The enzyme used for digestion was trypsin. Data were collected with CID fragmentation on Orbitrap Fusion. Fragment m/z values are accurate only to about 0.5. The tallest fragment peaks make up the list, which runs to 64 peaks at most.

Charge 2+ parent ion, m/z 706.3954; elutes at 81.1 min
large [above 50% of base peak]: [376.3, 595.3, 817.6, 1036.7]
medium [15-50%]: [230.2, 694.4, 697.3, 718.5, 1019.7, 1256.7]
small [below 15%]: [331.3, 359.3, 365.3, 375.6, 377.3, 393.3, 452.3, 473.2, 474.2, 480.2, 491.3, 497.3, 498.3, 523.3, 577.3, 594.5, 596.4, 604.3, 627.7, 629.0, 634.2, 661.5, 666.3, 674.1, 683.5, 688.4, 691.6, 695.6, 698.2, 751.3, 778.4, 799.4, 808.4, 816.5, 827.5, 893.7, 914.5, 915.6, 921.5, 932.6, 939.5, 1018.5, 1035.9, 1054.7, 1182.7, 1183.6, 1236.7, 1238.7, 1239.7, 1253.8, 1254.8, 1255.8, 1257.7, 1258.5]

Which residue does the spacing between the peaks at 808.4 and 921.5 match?
The gap amounts to 113.1; the matching residue is leucine or isoleucine (L/I) at residue mass 113.1.

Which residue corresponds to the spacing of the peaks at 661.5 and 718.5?
Gap: 57.0 | Match: glycine (G) | Residue mass: 57.0

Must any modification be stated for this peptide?
Yes, the peptide is modified: a TMT 6/10/11-plex tag on the N-terminus and a TMT 6/10/11-plex tag on K9.

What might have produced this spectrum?
[TMT6plex]-YSDVGGLDK[TMT6plex], 99%

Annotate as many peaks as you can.
595.3	b3
817.6	y6
1036.7	b8
376.3	y1
1019.7	y8
718.5	y5
697.3	prec-H2O^2
694.4	b4
393.3	b1
661.5	y4
491.3	y2
932.6	y7
921.5	b7
751.3	b5
480.2	b2
596.4	b3+i
365.3	a1
808.4	b6
604.3	y3
893.7	a7
377.3	y1+i
914.5	y7-H2O
359.3	y1-NH3

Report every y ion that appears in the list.
y1, y2, y3, y4, y5, y6, y7 and y8.